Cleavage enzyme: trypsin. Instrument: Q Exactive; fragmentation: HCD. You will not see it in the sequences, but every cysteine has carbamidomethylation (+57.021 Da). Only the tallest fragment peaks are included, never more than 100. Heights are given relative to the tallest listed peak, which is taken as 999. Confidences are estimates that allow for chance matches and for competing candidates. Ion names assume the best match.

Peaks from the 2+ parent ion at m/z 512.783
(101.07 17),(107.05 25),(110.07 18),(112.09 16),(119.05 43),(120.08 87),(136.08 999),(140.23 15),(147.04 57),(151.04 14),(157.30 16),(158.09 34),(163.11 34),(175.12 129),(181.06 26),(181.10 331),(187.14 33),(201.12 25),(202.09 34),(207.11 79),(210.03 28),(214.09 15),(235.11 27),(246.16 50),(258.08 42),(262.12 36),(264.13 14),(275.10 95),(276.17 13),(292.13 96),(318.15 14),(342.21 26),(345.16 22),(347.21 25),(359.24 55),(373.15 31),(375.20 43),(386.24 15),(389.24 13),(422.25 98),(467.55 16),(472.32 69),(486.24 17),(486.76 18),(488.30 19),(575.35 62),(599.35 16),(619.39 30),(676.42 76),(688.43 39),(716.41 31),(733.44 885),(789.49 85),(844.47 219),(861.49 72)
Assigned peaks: 175.12: y1, 246.16: y2, 359.24: y3, 472.32: y4, 676.42: y6, 733.44: y7, 861.49: y8, 292.13: b2, 158.09: y1-NH3, 342.21: y3-NH3, 716.41: y7-NH3, 844.47: y8-NH3, 275.10: b2-NH3, 264.13: a2, 262.12: internal GGF, 375.20: internal GGFL, 101.07: Q immonium, 112.09: R-NH3 immonium, 120.08: F immonium, 136.08: Y immonium
Peptide: YQGGFLLAR [0.99]
Intensity explained: 69% | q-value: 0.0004